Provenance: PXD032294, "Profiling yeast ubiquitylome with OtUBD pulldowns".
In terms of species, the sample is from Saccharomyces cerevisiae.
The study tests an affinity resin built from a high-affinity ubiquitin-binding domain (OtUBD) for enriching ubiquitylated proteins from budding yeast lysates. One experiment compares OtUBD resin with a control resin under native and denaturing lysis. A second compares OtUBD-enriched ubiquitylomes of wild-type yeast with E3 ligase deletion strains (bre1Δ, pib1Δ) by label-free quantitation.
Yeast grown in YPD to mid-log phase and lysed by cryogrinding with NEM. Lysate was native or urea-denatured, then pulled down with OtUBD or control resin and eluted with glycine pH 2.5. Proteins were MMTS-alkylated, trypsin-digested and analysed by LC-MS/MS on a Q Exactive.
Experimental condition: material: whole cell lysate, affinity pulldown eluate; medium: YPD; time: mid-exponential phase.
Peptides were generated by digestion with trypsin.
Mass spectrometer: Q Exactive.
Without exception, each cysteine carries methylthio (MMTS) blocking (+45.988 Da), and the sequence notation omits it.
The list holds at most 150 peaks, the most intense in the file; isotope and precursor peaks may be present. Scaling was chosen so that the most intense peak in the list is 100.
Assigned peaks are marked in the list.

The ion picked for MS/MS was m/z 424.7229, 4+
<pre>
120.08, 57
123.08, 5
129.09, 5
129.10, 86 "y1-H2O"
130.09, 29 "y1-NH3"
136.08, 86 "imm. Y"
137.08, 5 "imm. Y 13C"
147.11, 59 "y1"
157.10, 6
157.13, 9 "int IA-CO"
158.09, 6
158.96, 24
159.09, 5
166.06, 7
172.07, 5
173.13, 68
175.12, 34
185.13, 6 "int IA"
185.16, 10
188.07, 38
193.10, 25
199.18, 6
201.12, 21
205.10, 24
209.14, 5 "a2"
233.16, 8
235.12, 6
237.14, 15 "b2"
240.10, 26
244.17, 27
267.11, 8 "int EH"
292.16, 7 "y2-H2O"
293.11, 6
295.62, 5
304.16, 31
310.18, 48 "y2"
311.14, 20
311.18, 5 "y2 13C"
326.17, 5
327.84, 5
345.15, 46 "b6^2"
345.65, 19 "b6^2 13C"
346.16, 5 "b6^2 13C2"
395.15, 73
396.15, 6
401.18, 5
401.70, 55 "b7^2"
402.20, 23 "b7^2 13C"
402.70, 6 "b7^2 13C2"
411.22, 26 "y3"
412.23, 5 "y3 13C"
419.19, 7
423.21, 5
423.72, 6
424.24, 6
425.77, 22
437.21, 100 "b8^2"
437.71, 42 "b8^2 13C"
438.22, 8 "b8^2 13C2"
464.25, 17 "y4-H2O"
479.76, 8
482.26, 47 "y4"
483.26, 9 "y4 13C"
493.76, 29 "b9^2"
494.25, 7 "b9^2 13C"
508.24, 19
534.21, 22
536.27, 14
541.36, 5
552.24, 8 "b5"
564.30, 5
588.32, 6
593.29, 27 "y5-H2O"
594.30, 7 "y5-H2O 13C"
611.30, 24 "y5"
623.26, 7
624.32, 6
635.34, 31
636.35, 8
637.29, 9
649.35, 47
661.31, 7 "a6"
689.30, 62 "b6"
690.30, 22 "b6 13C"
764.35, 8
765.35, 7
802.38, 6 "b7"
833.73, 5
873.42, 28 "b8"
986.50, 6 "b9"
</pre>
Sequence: VHDAEHIAIVEATYK (0.99)
Modified residues: none | Molecular formula: C76H118N20O24 | Intensity explained: 55% | Cleavages seen: 11 of 14 | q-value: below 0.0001 | From protein: Phosphoribosylglycinamide formyltransferase (ADE8, P04161) | Protein positions: 193-207 | Species: Saccharomyces cerevisiae | Order not fixed by the main ion series: V1-H2, D3-E5